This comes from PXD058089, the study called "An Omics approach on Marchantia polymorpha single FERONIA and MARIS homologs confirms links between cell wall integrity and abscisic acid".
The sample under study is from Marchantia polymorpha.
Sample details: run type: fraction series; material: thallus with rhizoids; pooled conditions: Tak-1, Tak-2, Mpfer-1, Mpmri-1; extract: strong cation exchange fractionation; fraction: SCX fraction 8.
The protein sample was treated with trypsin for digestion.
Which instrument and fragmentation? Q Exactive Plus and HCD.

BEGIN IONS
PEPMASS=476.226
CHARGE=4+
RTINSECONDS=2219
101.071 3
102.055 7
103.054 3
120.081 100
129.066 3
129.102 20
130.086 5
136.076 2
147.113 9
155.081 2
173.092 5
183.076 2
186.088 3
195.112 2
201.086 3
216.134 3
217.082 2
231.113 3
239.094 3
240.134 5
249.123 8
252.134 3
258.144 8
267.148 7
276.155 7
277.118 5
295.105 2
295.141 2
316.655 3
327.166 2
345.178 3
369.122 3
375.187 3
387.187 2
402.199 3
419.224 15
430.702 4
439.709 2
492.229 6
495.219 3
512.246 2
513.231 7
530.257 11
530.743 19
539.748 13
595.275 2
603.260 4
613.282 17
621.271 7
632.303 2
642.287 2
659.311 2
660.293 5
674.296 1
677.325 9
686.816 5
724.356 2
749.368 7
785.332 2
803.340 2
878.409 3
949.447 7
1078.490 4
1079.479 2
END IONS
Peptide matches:
1. KSEGQFFEAEKESEEK [0.99]
Formula: C82H124N20O32
Monoisotopic mass: 1900.8691 Da
Explained intensity: 82%
Bond coverage: 13 of 15
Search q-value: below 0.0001
From protein: Large ribosomal subunit protein uL6 N-terminal domain-containing protein (AXG93_4421s1160, A0A176WI35)
Protein positions: 170-185
Organism: Marchantia polymorpha
Order not shown by the fragments: K1-S2, S13-E14
Fragment matches:
ion	m/z
Q immonium	101.071
E immonium	102.055
F immonium	120.081
y1-H2O	129.102
y1-NH3	130.086
y1	147.113
b3^2	173.092
internal EA-H2O	183.076
internal GQ	186.088
internal EA	201.086
b2	216.134
internal SE	217.082
internal FE-CO	249.123
y2-H2O	258.144
y2	276.155
internal FE	277.118
b3-H2O	327.166
b3	345.178
y6^2	375.187
y3-H2O	387.187
b4	402.199
y7-H2O^2	430.702
y7^2	439.709
y4	492.229
b5-H2O	512.246
b5-NH3	513.231
b5	530.257
y9-H2O^2	530.743
y9^2	539.748
y5-H2O	603.260
y10^2	613.282
y5	621.271
b11-H2O^2	632.303
b6-H2O	659.311
b6-NH3	660.293
b6	677.325
y11^2	686.816
y6	749.368
y7	878.409
y8	949.447
y9	1078.490